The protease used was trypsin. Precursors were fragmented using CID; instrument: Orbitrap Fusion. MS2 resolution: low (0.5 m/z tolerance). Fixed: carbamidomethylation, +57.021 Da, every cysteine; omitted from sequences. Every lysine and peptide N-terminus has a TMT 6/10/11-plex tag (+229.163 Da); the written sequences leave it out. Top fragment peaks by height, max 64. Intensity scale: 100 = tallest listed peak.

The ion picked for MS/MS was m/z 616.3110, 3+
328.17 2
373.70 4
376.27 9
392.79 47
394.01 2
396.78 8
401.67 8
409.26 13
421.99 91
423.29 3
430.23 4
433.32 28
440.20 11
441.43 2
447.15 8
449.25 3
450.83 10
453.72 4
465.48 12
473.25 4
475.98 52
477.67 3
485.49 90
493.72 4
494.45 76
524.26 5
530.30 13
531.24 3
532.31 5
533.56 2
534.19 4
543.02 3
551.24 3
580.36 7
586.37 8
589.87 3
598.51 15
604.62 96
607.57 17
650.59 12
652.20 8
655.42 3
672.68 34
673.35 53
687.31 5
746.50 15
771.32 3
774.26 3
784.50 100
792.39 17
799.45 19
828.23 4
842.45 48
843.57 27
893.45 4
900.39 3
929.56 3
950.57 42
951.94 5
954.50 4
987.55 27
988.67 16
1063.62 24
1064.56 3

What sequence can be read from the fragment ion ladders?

The precursor m/z of 616.3110 at charge 3+ translates to a neutral mass of 1845.911 Da.

y series, C-terminal end first, starting from the mass of water plus a proton (19.018):
y? 409.26: +390.24 = residues not identified by this step
y? 524.26: +115.00 = D
y? 687.31: +163.05 = Y
y? 784.50: +97.19 = P
y? 954.50: +170.00 = a gap that could be A + V, or G + L/I
Going from the last y ion to the whole peptide (MH+): 892.42 = residues not identified by this step

In the b series, reading runs from the N-terminus and begins at a proton (1.007):
b2 473.25: +472.24 = a gap that could be D + Q, or E + N, or G + W, or R + S, after taking off the terminal +229.16
b3 586.37: +113.12 = L/I
b4 746.50: +160.13 = C(+57.02)
b5 893.45: +146.95 = F
b6 950.57: +57.12 = G
b7 1063.62: +113.05 = L/I

Partial sequence: <gap 472.24>LCFGLPYD<gap 390.24>. I and L are not distinguished.

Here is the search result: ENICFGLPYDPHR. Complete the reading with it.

Gap 472.24 -> (tmt)-EN (472.248)
Gap 390.24 -> PHR (390.213)
Its calculated mass is 1845.903 Da, and the precursor gives 1845.911.

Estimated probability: 0.99
Assignments: y3 at 409.26, y4 at 524.26, y5 at 687.31, y6 at 784.50, y6^2 at 392.79, y7^2 at 449.25, y8 at 954.50, b2 at 473.25, b3 at 586.37, b4 at 746.50, b5 at 893.45, b6 at 950.57, b6^2 at 475.98, b7 at 1063.62, b7 iso1 at 1064.56